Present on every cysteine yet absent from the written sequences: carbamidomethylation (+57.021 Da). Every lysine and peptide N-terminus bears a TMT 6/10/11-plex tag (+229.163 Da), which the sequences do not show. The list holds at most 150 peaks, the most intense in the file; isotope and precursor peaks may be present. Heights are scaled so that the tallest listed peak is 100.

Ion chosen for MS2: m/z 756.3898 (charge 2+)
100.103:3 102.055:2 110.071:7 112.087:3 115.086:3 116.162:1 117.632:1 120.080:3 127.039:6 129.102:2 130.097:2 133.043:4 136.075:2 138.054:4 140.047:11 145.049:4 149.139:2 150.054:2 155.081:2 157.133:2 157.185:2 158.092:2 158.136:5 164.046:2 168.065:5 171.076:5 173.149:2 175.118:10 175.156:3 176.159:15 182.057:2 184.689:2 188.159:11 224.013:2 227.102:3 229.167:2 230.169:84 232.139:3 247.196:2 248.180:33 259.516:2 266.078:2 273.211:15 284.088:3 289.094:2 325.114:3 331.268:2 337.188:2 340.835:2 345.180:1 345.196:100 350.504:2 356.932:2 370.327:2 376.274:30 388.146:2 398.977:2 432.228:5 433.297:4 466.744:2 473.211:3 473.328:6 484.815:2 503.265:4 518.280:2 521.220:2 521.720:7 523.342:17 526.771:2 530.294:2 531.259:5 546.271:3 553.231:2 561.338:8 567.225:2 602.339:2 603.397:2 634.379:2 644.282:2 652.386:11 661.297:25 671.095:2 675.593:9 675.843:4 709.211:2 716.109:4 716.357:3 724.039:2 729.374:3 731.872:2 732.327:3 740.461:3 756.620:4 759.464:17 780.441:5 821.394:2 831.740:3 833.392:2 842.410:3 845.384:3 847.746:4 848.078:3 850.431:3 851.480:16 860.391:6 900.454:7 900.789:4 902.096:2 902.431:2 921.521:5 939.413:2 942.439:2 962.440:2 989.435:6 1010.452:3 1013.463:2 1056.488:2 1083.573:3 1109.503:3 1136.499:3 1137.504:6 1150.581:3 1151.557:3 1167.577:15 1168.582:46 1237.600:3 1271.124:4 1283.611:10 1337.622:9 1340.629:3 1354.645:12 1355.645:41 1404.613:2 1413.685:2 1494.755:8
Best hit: N[Deamidated]SNDAQEFK (0.99)
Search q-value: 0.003 | Organism: Nematostella vectensis | Measured neutral mass: 1510.765 Da
Annotated peaks:
376.27 y(1)
523.34 y(2)
652.39 y(3)
780.44 y(4)
851.48 y(5)
1167.58 y(8)
345.20 b(1)
432.23 b(2)
546.27 b(3)
661.30 b(4)
732.33 b(5)
860.39 b(6)
989.44 b(7)
1136.50 b(8)
634.38 y(3)-H2O
518.28 a(3)
388.15 internal SNDA
102.06 Imm-E
120.08 Imm-F
230.17 intact tag

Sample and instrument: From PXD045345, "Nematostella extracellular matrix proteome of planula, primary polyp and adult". The biological source of the sample is Nematostella vectensis. Recorded for this sample: material: decellularized mesoglea (extracellular matrix). Digestion protease: trypsin. Acquired on Q Exactive.